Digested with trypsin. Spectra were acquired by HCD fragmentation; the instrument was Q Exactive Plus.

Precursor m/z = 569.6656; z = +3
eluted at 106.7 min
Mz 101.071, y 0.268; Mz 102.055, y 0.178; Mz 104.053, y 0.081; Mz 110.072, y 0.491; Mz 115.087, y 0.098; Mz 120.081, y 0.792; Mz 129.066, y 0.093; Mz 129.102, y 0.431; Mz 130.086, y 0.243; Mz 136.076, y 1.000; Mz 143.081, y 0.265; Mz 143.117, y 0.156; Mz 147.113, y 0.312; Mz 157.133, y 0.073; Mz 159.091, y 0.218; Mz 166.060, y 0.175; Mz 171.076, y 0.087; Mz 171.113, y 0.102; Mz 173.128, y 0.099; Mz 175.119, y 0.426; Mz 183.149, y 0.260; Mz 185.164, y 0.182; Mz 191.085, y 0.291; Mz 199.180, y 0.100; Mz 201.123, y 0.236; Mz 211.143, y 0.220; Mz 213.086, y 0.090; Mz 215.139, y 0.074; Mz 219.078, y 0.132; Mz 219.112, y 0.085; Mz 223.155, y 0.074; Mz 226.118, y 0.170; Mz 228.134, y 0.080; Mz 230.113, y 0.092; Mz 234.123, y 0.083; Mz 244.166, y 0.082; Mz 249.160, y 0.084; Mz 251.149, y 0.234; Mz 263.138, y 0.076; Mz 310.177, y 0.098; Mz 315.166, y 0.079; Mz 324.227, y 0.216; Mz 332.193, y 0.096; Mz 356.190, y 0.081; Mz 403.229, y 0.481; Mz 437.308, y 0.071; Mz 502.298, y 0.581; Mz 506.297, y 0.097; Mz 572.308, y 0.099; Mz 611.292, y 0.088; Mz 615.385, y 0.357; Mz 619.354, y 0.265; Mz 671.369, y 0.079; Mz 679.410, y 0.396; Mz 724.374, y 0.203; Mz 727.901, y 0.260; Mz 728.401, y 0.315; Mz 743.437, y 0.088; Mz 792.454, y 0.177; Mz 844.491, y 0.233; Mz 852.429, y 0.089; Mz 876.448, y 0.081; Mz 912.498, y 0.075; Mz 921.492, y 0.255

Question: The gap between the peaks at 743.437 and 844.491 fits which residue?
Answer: The gap comes to 101.054. The residue that fits is threonine (T), residue mass 101.048.

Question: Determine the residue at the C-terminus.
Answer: That is lysine (K).

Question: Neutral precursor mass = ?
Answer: It is 1705.975 Da, since (m/z − 1.00728) × 3 gives that value.

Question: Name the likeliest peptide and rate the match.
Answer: LPILNQPSTQIVANAK
Estimated confidence: almost certain, 99%

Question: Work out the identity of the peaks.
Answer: 101.071 [imm. Q], 129.102 [y1-18], 130.086 [y1-17], 147.113 [y1], 183.149 [a2], 201.123 [y2-17], 211.143 [b2], 315.166 [y3-17], 324.227 [b3], 332.193 [y3], 356.190 [internal-LNQ], 403.229 [y4], 437.308 [b4], 502.298 [y5], 615.385 [y6], 679.410 [b6], 743.437 [y7], 844.491 [y8]

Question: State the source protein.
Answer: Perilipin-2 (PLIN2, Q99541), residues 94 to 109.

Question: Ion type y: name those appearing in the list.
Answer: y1, y3, y4, y5, y6, y7 and y8.

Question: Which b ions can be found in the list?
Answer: b2, b3, b4 and b6.

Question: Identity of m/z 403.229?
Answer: m/z 403.229 is identified as y4, representing the last 4 residues (ANAK), charge 1+.